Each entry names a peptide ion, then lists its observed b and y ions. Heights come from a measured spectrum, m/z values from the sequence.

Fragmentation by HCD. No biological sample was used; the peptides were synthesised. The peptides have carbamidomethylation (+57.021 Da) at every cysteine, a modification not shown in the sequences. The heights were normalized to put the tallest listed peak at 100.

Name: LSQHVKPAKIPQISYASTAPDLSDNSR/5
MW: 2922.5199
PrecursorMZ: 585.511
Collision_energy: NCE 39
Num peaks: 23
175.119 28 y(1)
201.123 16 b(2)
262.151 9 y(2)
329.182 2 b(3)
346.172 4 y(6)++
376.194 65 y(3)
443.266 3 b(12)+++
452.212 58 y(8)++
466.241 5 b(4)
491.221 28 y(4)
509.972 1 b(14)+++
551.840 3 b(10)++
565.309 9 b(5)
578.253 100 y(5)
664.396 6 b(12)++
691.337 68 y(6)
720.938 5 b(13)++
806.364 57 y(7)
845.986 7 b(15)++
881.504 6 b(16)++
903.417 41 y(8)
975.544 2 b(18)++
1102.673 4 b(10)

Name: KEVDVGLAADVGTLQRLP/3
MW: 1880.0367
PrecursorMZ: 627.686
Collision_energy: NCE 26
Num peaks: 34
116.071 68 y(1)
229.155 9 y(2)
258.145 3 b(2)
313.703 9 y(5)++
357.213 8 b(3)
364.227 6 y(6)++
371.211 10 b(7)++
385.256 27 y(3)
392.737 7 y(7)++
406.729 36 b(8)++
442.248 18 b(9)++
472.240 7 b(4)
499.761 41 b(10)++
513.314 63 y(4)
535.304 6 y(10)++
549.295 15 b(11)++
571.309 21 b(5)
577.806 9 b(12)++
626.398 33 y(5)
628.330 65 b(6)
727.446 29 y(6)
741.414 50 b(7)
784.468 100 y(7)
812.451 34 b(8)
812.457 34 y(16)++
826.952 38 b(16)++
883.488 98 b(9)
883.494 98 b(17)++
998.515 90 b(10)
1069.600 5 y(10)
1097.584 11 b(11)
1140.637 2 y(11)
1154.605 6 b(12)
1255.653 4 b(13)

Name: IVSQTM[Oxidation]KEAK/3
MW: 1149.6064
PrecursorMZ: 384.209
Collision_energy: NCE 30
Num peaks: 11
147.113 36 y(1)
213.160 28 b(2)
218.150 52 y(2)
347.193 6 y(3)
426.218 12 y(7)++
469.734 100 y(8)++
475.287 6 y(4)
519.268 44 y(9)++
622.323 12 y(5)
723.371 60 y(6)
938.461 15 y(8)

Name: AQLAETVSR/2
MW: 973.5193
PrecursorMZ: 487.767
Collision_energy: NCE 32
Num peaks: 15
175.119 5 y(1)
200.103 76 b(2)
262.151 5 y(2)
296.158 3 y(5)++
313.187 12 b(3)
361.219 4 y(3)
384.224 1 b(4)
388.219 1 y(7)++
452.248 1 y(8)++
462.267 18 y(4)
513.267 1 b(5)
591.310 28 y(5)
662.347 68 y(6)
775.431 100 y(7)
903.489 1 y(8)